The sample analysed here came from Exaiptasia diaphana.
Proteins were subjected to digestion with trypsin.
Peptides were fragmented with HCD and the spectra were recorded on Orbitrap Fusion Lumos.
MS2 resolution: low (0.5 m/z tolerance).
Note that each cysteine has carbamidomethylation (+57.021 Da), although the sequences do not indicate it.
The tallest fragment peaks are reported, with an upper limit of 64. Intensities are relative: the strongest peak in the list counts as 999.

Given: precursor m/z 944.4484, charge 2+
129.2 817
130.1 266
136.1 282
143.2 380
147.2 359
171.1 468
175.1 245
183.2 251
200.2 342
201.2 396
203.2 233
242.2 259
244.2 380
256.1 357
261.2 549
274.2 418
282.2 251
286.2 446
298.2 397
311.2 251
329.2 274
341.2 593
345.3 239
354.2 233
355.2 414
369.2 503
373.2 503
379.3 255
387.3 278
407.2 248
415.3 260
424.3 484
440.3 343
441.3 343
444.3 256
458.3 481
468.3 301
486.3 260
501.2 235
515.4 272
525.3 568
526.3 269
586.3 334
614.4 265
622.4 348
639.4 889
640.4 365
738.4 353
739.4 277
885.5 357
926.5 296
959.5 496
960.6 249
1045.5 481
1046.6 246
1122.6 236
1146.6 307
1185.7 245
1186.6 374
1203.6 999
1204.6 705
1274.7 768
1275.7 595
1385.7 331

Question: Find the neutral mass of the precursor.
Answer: Neutral mass = 2 × (m/z − 1.00728) = 1886.882 Da.

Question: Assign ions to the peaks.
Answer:
129.2,y(1)-H2O
136.1,immonium Y
143.2,a(2)
147.2,y(1)
171.1,b(2)
261.2,y(2)
286.2,b(3)
345.3,a(4)
355.2,b(4)-H2O
373.2,b(4)
407.2,y(3)-NH3
424.3,y(3)
458.3,a(5)
468.3,b(5)-H2O
486.3,b(5)
525.3,y(4)
526.3,y(4) isotope
614.4,b(6)
639.4,y(5)
640.4,y(5) isotope
738.4,y(6)
885.5,y(7)
1045.5,y(8)
1046.6,y(8) isotope
1122.6,a(11)
1146.6,y(9)
1185.7,y(10)-H2O
1203.6,y(10)
1204.6,y(10) isotope
1274.7,y(11)
1275.7,y(11) isotope

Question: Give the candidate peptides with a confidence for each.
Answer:
1. VADSLQAGTCFVNTYNK 99%

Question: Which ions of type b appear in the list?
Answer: b2, b3, b4, b5 and b6.